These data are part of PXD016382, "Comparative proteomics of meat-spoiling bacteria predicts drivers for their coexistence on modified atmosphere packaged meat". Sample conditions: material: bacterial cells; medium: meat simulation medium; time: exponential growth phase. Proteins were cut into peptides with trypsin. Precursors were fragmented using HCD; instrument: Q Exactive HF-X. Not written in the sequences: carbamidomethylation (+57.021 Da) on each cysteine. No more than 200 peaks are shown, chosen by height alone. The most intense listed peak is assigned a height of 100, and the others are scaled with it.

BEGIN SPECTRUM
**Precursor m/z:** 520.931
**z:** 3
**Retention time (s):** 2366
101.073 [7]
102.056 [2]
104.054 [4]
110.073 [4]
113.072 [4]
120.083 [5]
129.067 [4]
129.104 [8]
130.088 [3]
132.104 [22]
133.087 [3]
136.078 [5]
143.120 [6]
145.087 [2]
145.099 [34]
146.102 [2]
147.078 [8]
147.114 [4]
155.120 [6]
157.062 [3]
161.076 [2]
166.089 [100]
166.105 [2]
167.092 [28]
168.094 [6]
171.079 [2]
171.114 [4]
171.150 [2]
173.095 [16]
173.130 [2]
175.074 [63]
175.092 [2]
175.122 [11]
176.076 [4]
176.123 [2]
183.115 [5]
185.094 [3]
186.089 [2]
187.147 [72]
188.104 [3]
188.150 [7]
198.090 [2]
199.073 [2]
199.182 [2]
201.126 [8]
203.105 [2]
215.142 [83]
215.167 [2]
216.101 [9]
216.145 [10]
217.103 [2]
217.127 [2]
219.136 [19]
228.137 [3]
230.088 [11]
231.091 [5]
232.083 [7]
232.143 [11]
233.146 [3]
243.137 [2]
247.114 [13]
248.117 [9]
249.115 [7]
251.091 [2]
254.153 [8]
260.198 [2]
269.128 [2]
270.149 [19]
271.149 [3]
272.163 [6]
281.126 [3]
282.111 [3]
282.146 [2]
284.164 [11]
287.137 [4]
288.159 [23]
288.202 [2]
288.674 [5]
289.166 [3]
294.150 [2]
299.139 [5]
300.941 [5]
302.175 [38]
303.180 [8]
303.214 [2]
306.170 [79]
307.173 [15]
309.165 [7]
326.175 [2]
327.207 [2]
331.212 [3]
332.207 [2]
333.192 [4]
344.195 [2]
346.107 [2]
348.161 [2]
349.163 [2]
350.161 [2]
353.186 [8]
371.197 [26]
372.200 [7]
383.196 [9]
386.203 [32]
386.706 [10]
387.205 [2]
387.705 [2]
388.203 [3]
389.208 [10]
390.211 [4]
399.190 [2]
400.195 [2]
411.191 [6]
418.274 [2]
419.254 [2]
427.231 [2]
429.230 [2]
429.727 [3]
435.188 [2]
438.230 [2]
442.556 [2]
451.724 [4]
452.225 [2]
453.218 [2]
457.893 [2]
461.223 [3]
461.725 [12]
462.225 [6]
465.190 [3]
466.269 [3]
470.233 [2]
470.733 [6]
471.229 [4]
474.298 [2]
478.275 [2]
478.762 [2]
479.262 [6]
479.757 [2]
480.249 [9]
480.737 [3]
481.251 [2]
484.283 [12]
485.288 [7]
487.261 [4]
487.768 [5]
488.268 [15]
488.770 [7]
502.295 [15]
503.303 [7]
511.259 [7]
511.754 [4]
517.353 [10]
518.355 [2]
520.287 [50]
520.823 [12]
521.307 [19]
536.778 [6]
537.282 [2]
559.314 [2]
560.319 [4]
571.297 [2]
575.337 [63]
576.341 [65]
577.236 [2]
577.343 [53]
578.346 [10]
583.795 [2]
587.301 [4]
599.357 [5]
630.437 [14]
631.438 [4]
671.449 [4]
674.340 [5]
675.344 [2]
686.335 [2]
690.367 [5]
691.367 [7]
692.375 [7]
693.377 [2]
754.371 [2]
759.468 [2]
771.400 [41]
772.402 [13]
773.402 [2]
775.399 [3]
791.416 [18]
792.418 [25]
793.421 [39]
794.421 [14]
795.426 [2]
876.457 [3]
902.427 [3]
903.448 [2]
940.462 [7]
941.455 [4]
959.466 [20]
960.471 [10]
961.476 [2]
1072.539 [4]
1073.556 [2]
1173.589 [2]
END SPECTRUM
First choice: TANTTIGMPGHFSAR
ID confidence: very high
Lower-ranked matches: -
PTMs: none | Formula: C66H105N21O21S | Calculated mass: 1559.7515 Da | Intensity explained: 14% | Bonds covered: 11 of 14 | Source protein: Ethanolamine ammonia-lyase large subunit (eutB, A0AAW9JR96) | Residues: 146-160 | Protein's organism: Carnobacterium maltaromaticum | Measured neutral mass: 1559.771 Da
Fragment matches: 175.122 (y1) | 333.192 (y3) | 309.165 (y5^2+) | 674.340 (y6) | 771.400 (y7) | 386.203 (y7^2+) | 451.724 (y8^2+) | 959.466 (y9) | 1072.539 (y10) | 536.778 (y10^2+) | 1173.589 (y11) | 587.301 (y11^2+) | 173.095 (b2) | 287.137 (b3) | 754.371 (y7-NH3) | 686.335 (y13-NH3^2+) | 269.128 (b3-H2O) | 145.099 (a2) | 104.054 (immonium M) | 110.073 (immonium H) | 120.083 (immonium F) | 146.102 (a2 isotope) | 176.123 (y1 isotope) | 386.706 (y7^2+ isotope) | 387.205 (y7^2+ 2nd isotope) | 387.705 (y7^2+ 3rd isotope) | 452.225 (y8^2+ isotope) | 537.282 (y10^2+ isotope) | 675.344 (y6 isotope) | 772.402 (y7 isotope) | 773.402 (y7 2nd isotope) | 960.471 (y9 isotope) | 961.476 (y9 2nd isotope)